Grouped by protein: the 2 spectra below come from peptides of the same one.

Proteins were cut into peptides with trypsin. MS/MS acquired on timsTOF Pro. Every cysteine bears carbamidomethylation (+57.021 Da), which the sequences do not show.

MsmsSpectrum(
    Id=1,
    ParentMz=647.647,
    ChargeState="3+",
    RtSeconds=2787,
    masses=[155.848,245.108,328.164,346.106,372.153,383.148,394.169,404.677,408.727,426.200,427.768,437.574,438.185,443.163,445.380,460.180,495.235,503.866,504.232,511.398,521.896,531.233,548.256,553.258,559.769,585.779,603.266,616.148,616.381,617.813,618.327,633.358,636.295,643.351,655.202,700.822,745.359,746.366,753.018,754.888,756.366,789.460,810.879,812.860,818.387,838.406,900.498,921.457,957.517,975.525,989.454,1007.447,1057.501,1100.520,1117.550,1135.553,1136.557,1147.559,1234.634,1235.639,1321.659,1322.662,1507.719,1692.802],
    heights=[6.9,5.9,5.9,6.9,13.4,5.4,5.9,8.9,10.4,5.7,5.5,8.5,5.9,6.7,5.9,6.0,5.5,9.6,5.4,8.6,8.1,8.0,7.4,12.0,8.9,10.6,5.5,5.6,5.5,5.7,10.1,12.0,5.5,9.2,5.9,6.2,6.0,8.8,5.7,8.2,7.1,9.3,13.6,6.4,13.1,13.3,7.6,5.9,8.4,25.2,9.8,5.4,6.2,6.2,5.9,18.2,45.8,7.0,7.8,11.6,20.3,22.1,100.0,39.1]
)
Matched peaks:
1507.719: y13+
1692.802: y15+
975.525: y8+
1322.662: y11+ M+1
1321.659: y11+
1135.553: y9+
372.153: int(GQGE)
818.387: y14++
633.358: y5+
1235.639: y10+ M+1
789.460: y6+
559.769: y9-NH3++
957.517: y8-H2O+
1234.634: y10+
900.498: y7-H2O+
745.359: y13-H2O++
1117.550: y9-H2O+
617.813: y10++
Peptide matches: {"TFGQGESVCGERPLFEK": "99%"}

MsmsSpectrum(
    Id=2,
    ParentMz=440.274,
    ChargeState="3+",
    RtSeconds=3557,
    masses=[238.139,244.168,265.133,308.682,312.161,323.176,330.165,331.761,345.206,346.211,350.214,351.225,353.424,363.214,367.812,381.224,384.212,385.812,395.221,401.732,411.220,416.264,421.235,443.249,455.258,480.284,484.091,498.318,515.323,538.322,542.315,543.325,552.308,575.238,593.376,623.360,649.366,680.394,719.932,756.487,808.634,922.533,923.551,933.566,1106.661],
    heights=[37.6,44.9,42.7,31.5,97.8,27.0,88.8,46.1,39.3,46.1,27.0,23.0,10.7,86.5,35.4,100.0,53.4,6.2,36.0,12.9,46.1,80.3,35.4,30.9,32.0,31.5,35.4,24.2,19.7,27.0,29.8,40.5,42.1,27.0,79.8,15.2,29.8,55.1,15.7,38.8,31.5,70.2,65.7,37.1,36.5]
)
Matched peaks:
381.224: y3+
330.165: int(ISE)
363.214: y3-H2O+
593.376: y5+
922.533: y8+
244.168: y2+
1106.661: y10+
480.284: y4+
443.249: int(ISEI)
538.322: b10++
Peptide matches: {"IVAISEIIVHPK": "99%"}

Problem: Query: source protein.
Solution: Prothrombin (f2, A0A8C9Y2Z2, Sander lucioperca).

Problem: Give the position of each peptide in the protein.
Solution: TFGQGESVCGERPLFEK (331-347), IVAISEIIVHPK (444-455).

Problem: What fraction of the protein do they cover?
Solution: 29 of 629 residues; coverage 5%.